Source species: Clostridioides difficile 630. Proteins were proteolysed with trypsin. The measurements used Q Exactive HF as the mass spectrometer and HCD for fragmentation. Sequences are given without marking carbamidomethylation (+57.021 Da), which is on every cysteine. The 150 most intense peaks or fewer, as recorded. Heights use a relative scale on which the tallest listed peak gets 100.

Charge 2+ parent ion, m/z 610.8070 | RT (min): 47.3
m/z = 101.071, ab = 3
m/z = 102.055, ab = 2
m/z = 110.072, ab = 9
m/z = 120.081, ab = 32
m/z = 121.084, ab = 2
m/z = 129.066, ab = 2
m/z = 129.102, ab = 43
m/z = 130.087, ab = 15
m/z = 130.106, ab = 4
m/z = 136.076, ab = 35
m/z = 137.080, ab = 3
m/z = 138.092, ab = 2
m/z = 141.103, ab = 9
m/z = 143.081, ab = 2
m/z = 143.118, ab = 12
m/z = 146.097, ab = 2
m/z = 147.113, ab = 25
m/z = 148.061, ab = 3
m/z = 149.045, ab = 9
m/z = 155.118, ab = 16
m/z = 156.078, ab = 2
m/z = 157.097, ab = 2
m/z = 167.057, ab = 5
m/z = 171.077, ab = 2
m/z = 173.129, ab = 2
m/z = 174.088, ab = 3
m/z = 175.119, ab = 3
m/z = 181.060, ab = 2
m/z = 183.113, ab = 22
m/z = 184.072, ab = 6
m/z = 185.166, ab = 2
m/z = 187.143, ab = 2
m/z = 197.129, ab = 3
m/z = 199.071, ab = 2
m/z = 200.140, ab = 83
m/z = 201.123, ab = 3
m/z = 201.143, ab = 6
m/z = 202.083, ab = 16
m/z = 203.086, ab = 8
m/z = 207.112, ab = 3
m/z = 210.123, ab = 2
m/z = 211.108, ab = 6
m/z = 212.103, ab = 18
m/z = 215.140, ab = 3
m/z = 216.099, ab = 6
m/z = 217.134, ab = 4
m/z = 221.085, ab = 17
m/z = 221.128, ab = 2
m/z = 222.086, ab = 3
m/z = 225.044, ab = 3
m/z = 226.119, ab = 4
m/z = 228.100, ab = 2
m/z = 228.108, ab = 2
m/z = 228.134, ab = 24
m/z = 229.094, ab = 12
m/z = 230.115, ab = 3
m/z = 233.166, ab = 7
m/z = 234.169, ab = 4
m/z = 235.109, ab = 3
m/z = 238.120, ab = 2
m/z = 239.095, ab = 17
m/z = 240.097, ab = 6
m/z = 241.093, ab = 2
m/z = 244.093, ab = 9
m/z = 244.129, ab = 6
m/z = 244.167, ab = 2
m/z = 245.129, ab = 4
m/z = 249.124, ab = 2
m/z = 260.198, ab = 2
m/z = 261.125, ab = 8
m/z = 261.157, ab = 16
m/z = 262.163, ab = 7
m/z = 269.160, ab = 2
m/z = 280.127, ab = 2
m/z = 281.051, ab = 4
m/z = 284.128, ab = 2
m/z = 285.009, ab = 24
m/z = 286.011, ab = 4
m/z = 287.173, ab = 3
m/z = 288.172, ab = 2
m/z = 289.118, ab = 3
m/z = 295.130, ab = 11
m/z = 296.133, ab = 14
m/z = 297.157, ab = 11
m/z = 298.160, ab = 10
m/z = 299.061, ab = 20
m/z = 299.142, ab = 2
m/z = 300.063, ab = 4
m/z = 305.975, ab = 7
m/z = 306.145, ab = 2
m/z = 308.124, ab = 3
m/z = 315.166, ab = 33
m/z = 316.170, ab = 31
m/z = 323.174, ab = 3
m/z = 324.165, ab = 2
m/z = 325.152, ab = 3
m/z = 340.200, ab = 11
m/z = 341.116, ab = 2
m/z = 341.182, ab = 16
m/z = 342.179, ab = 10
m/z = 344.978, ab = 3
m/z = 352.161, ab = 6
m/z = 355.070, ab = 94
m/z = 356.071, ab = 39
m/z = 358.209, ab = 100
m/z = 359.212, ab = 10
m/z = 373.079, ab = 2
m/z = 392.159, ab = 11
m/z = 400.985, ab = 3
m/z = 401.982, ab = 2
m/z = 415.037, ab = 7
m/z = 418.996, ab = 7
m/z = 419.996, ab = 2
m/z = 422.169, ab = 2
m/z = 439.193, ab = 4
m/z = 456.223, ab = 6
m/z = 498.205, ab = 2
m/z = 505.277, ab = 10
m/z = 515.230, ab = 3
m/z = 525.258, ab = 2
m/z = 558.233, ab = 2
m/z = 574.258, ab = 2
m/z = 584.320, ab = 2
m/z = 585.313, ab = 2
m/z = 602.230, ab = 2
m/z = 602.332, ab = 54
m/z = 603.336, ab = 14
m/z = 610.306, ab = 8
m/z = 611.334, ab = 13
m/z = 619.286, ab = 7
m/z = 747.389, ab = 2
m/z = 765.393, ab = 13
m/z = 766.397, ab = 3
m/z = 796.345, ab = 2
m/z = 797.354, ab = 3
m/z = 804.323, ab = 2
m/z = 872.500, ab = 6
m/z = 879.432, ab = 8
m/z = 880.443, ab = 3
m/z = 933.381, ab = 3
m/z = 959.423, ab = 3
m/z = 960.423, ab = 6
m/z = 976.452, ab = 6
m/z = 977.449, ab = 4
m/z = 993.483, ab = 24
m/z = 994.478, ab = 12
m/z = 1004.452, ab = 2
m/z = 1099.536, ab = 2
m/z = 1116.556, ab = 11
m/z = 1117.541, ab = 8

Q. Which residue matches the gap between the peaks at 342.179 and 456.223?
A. Difference 114.044, in line with asparagine (N) (residue mass 114.043).

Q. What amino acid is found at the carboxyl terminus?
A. Residue: lysine (K).

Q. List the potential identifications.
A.
  NLNNYPFPNK	almost certain

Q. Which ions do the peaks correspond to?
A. y1 147.113 | y2 261.157 | y3 358.209 | y4 505.277 | y5 602.332 | y6 765.393 | y7 879.432 | y8 993.483 | b2 228.134 | b3 342.179 | b4 456.223 | b5 619.286 | y1-H2O 129.102 | y1-NH3 130.087 | y2-NH3 244.129 | y3-H2O 340.200 | y3-NH3 341.182 | y5-NH3 585.313 | y8-NH3 976.452 | b2-H2O 210.123 | b2-NH3 211.108 | b3-H2O 324.165 | b3-NH3 325.152 | b4-NH3 439.193 | a2 200.140 | internal PN 212.103 | internal PF-CO 217.134 | internal NN 229.094 | internal PF 245.129 | internal YP 261.125 | internal NNY 392.159 | imm. F 120.081 | imm. Y 136.076 | imm. F M+1 121.084 | y1-H2O M+1 130.106 | imm. Y M+1 137.080 | a2 M+1 201.143 | y2 M+1 262.163 | y3 M+1 359.212 | y5 M+1 603.336 | y6 M+1 766.397 | y7 M+1 880.443 | y8-NH3 M+1 977.449 | y8 M+1 994.478

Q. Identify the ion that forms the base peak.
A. The peak at m/z 358.209 is the ion y3, which here means the last 3 residues (PNK), charge 1+.

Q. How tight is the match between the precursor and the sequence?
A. Calculation gives m/z 610.8066, hence an error of +0.7 ppm.

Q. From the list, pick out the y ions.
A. y1, y2, y3, y4, y5, y6, y7 and y8.

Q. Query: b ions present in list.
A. b2, b3, b4 and b5.